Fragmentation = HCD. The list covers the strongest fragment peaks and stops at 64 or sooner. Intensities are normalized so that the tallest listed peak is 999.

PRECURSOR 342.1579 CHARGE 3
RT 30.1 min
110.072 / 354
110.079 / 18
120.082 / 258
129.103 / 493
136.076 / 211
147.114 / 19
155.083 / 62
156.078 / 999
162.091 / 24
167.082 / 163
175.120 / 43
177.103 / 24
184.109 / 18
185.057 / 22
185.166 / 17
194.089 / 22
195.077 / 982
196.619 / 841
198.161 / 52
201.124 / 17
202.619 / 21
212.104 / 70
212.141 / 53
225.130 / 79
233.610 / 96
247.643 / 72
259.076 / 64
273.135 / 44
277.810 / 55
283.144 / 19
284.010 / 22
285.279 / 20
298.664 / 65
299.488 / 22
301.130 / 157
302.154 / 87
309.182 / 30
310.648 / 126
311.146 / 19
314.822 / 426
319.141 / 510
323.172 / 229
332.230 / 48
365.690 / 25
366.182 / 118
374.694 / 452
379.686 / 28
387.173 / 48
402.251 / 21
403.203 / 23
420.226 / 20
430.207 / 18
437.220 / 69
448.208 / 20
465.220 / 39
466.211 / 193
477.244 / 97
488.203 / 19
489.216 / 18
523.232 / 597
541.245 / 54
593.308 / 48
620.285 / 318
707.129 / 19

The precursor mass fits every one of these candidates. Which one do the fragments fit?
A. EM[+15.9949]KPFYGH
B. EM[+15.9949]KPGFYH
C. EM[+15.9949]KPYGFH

It is B, EM[+15.9949]KPGFYH.

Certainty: confident
Assignments: 110.072 [H immonium] | 120.082 [F immonium] | 136.076 [Y immonium] | 155.083 [PG internal] | 156.078 [y1] | 194.089 [b3-H2O²⁺] | 233.610 [y3²⁺] | 259.076 [b2-H2O] | 301.130 [y2-H2O] | 302.154 [PGF internal] | 310.648 [y5²⁺] | 319.141 [y2] | 366.182 [y6-NH3²⁺] | 374.694 [y6²⁺] | 387.173 [b3-H2O] | 448.208 [y7²⁺] | 466.211 [y3] | 523.232 [y4] | 541.245 [b5-H2O] | 620.285 [y5]